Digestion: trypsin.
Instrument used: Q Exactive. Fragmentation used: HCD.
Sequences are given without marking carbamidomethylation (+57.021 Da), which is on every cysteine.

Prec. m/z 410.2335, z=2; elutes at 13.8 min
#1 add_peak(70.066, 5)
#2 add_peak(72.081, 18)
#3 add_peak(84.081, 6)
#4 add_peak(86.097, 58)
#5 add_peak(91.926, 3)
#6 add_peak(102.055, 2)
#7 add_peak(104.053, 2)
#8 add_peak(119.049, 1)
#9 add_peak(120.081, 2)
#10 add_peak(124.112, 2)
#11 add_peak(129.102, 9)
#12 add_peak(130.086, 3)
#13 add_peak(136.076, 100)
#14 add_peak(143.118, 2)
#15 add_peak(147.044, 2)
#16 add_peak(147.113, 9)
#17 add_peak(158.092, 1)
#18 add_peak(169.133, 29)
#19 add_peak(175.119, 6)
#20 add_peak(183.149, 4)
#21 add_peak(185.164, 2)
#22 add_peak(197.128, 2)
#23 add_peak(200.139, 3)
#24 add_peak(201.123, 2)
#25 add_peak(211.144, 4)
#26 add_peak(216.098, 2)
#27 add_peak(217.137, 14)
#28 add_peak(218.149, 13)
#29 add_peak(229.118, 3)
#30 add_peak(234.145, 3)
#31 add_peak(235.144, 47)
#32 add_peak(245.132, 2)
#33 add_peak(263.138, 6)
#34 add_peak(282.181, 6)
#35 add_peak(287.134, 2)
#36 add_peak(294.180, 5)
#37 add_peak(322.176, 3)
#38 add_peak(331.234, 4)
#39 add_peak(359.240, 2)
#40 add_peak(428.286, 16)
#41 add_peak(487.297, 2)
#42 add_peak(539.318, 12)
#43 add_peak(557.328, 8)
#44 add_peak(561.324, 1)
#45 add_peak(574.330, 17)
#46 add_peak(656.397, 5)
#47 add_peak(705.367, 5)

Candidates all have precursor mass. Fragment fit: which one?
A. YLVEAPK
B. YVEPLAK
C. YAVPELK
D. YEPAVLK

YVEPLAK, candidate B.

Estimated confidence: almost certain
Explained peaks: {"imm(P)": 70.066, "imm(V)": 72.081, "imm(K-NH3)": 84.081, "imm(L/I)": 86.097, "imm(E)": 102.055, "y1-H2O": 129.102, "y1-NH3": 130.086, "imm(Y)": 136.076, "y1": 147.113, "internal PL-CO": 183.149, "y2-H2O": 200.139, "y2-NH3": 201.123, "internal PL": 211.144, "y2": 218.149, "internal VE": 229.118, "a2": 235.144, "b2": 263.138, "internal PLA": 282.181, "y3": 331.234, "y4": 428.286, "y5-H2O": 539.318, "y5": 557.328, "y6": 656.397}